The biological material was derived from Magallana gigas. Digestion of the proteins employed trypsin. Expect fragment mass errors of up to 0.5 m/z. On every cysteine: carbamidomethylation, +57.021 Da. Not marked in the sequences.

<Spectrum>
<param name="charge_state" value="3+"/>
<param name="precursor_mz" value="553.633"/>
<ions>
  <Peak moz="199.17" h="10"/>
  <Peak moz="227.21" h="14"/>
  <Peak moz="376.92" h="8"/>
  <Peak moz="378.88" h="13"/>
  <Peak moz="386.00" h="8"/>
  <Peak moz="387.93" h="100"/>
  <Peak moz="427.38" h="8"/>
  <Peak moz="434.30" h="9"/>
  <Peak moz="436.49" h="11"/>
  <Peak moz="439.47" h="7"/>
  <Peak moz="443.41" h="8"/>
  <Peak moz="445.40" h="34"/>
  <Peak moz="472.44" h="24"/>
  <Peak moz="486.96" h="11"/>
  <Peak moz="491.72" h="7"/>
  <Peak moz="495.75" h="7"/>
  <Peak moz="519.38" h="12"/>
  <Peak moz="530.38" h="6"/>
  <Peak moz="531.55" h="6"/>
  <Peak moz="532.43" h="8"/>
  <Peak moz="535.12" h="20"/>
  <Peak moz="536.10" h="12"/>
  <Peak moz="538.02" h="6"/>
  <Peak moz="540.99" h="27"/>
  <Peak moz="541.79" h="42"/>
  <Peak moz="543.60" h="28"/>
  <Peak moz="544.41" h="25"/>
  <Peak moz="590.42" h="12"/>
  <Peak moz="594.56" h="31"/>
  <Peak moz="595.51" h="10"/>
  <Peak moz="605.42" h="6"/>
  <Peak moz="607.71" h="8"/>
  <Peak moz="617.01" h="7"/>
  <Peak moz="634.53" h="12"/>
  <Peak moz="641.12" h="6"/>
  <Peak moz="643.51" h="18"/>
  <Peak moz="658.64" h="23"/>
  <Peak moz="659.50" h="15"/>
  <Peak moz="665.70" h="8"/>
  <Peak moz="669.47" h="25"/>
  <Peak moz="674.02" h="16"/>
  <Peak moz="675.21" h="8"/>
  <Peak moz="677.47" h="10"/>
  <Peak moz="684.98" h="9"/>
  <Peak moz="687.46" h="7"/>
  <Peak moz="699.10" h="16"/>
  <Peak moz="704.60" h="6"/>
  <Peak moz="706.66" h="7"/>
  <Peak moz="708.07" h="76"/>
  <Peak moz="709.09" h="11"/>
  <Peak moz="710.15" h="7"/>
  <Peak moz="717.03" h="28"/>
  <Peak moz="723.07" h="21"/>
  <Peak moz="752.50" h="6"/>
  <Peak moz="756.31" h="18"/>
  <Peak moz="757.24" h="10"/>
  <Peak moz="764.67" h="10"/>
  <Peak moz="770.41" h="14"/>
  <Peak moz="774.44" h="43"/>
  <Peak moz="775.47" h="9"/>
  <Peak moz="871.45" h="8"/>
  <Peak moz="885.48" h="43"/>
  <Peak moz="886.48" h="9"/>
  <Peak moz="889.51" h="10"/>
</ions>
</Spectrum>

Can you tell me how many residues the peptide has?
The peptide has 16 residues.

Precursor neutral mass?
Neutral mass = 3 × (m/z − 1.00728) = 1657.877 Da.

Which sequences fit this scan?
ILEAELTDPSASAITK (near certain)

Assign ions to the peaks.
387.93 -> y8(2+) | 708.07 -> y14-H2O(2+) | 885.48 -> b8 | 774.44 -> y8 | 445.40 -> y9(2+) | 717.03 -> y14(2+) | 669.47 -> b6 | 770.41 -> b7 | 227.21 -> b2 | 590.42 -> y6 | 519.38 -> y5 | 199.17 -> a2 | 677.47 -> y7 | 889.51 -> y9 | 434.30 -> b8-H2O(2+) | 886.48 -> b8+i | 775.47 -> y8+i | 443.41 -> b8(2+) | 871.45 -> y9-H2O | 427.38 -> b4 | 491.72 -> b9(2+) | 495.75 -> y10(2+) | 617.01 -> y12(2+) | 605.42 -> b12-H2O(2+) | 752.50 -> b7-H2O